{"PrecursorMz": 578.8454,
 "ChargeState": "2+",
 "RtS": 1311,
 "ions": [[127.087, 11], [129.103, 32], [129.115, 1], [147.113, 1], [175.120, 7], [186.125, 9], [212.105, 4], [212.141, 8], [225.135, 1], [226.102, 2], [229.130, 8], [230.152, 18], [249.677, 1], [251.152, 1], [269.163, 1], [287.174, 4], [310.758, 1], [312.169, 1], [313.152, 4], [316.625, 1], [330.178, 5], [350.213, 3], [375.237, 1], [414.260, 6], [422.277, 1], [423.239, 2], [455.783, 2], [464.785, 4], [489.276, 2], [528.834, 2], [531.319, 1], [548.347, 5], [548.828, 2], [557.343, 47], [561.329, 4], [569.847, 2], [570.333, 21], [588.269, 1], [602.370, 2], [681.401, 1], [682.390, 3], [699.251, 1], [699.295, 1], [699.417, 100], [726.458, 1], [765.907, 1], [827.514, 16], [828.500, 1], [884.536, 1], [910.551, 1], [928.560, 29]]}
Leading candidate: [Carbamyl]-GKTKPLNTVR 70%; GK[Carbamyl]TKPLNTVR 15%
Too few site-determining ions to place the modification firmly.
Annotated peaks (top candidate): {"R immonium": 129.115, "y1": 175.120, "b2-17": 212.105, "internal KT-18": 212.141, "b2": 229.130, "internal KT": 230.152, "b5-18^2": 269.163, "b3-18": 312.169, "b3-17": 313.152, "b3": 330.178, "y6^2": 350.213, "y3": 375.237, "y7^2": 414.260, "y8-18^2": 455.783, "y8^2": 464.785, "y4": 489.276, "y9^2": 528.834, "parent-18^2": 569.847, "parent-17^2": 570.333, "y5": 602.370, "y6-18": 681.401, "y6-17": 682.390, "y6": 699.417, "y7": 827.514, "y8-18": 910.551, "y8": 928.560}

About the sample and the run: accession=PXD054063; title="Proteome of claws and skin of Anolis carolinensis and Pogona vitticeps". Species in the dataset: Anolis carolinensis and Pogona vitticeps. Experimental condition: material: back skin. Proteolysis: trypsin. Setup: Orbitrap Exploris 480, HCD.